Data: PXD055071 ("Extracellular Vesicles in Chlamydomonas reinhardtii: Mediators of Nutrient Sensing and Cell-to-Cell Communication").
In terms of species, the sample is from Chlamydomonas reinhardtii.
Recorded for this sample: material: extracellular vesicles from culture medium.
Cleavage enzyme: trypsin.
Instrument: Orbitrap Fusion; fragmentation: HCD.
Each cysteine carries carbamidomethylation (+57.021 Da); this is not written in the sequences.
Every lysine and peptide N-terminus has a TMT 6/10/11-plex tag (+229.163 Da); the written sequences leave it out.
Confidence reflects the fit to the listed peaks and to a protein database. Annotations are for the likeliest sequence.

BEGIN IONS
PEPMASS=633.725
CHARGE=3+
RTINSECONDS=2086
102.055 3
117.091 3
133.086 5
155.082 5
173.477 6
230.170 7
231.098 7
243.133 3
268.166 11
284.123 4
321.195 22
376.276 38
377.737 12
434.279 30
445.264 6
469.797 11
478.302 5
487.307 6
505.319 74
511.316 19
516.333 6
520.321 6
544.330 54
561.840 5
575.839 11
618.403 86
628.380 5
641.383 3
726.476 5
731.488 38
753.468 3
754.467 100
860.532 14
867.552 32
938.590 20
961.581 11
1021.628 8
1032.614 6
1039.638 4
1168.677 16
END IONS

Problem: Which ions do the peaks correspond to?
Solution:
102.055 imm(E)
230.170 whole tag
231.098 int(TE)
243.133 int(EI)
376.276 y1
445.264 b2
487.307 y2-H2O
505.319 y2
516.333 a3
544.330 b3
618.403 y3
641.383 b4
726.476 a5
731.488 y4
754.467 b5
860.532 y5
867.552 b6
938.590 b7
961.581 y6
1021.628 b8-H2O
1032.614 y7
1039.638 b8
1168.677 b9

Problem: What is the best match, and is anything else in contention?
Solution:
#1 TNVPLLATEIIEK (confidence 99%)